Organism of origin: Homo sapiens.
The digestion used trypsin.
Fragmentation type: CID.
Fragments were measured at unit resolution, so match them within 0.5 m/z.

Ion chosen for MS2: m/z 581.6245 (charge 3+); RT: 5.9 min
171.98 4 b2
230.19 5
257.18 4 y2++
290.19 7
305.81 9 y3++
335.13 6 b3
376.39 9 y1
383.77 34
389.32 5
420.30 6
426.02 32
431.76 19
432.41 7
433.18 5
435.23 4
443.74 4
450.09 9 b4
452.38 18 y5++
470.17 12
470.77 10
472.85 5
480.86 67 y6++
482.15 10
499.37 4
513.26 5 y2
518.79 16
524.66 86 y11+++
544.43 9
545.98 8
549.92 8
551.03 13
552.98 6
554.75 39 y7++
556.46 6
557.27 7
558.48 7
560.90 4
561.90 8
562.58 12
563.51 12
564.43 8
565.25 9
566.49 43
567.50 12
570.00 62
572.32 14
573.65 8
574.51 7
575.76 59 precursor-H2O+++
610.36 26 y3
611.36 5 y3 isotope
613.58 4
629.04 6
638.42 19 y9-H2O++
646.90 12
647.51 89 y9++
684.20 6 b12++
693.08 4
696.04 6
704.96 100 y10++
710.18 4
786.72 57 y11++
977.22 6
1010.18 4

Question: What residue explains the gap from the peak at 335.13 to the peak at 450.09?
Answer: Measured gap 114.96 versus residue mass 115.03: a match to aspartate (D).

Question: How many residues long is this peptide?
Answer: Residue count: 13.

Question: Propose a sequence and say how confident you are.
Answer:
1. GNYDEGFGHRPHK(tmt) [0.99]

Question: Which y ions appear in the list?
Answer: y1, y2, y3, y5, y6, y7, y9, y10 and y11.

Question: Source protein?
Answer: LIM domain and actin-binding protein 1 (LIMA1, Q9UHB6), residues 450 to 462.